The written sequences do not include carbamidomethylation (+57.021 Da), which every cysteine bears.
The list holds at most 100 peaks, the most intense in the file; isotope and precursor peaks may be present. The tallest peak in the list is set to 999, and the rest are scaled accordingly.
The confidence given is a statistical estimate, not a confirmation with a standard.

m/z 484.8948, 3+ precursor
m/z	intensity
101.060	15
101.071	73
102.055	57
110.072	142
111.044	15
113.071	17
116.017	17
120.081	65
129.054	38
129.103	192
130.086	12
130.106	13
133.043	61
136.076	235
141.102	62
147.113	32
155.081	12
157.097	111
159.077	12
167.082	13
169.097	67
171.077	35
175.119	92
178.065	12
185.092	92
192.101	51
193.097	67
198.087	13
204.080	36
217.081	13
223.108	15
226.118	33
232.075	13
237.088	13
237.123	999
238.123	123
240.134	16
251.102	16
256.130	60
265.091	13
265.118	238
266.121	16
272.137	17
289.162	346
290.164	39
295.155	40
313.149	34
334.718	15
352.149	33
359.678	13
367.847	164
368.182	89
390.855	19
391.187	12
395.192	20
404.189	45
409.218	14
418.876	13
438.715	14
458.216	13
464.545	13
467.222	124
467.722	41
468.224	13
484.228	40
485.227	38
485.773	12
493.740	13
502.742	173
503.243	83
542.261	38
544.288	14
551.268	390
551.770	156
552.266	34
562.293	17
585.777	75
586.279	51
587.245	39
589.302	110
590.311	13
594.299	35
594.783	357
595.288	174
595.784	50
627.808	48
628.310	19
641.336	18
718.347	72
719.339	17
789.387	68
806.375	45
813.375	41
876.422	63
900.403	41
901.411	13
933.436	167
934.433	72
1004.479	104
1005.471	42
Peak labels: 237.123: a2 | 551.268: y11 2+ | 594.783: y12 2+ | 289.162: y2 | 265.118: b2 | 136.076: imm Y | 595.288: y12 2+ iso1 | 502.742: y10 2+ | 933.436: y9 | 367.847: y11 3+ | 551.770: y11 2+ iso1 | 467.222: y9 2+ | 157.097: int(SP-CO) | 589.302: y5 | 1004.479: y10 | 185.092: int(SP) | 175.119: y1 | 368.182: y11 3+ iso1 | 503.243: y10 2+ iso1 | 585.777: y12-H2O 2+ | 718.347: y6 | 934.433: y9 iso1 | 789.387: y7 | 169.097: int(PA) | 876.422: y8 | 141.102: int(PA-CO) | 256.130: int(SPA) | 102.055: imm E | 586.279: y12-H2O 2+ iso1 | 595.784: y12 2+ iso2 | 404.189: y3 | 467.722: y9 2+ iso1 | 295.155: y5 2+ | 290.164: y2 iso1 | 542.261: y11-H2O 2+ | 313.149: int(SPAG) | 352.149: b3 | 226.118: int(PAG) | 395.192: y7 2+ | 272.137: y2-NH3 | 251.102: int(YS) | 266.121: b2 iso1 | 223.108: int(YS-CO) | 438.715: y8 2+ | 468.224: y9 2+ iso2 | 458.216: y9-H2O 2+ | 359.678: y6 2+ | 493.740: y10-H2O 2+ | 167.082: int(SP-H2O) | 159.077: int(SA)
First choice: TYSPAGSAEGKDNR [99%]
PTMs: none
Elemental formula: C59H93N19O24
Theoretical neutral mass: 1451.6641 Da
Error: -1.0 ppm
Share of listed intensity explained: 76%
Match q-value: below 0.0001
From protein: FERM adjacent domain-containing protein (NEMVEDRAFT_v1g171267, A7SJJ2)
Protein positions: 395-408
Organism: Nematostella vectensis

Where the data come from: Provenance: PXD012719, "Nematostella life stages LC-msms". Organism of origin: Nematostella vectensis. The protease used was trypsin. MS instrument: Q Exactive | fragmentation: HCD.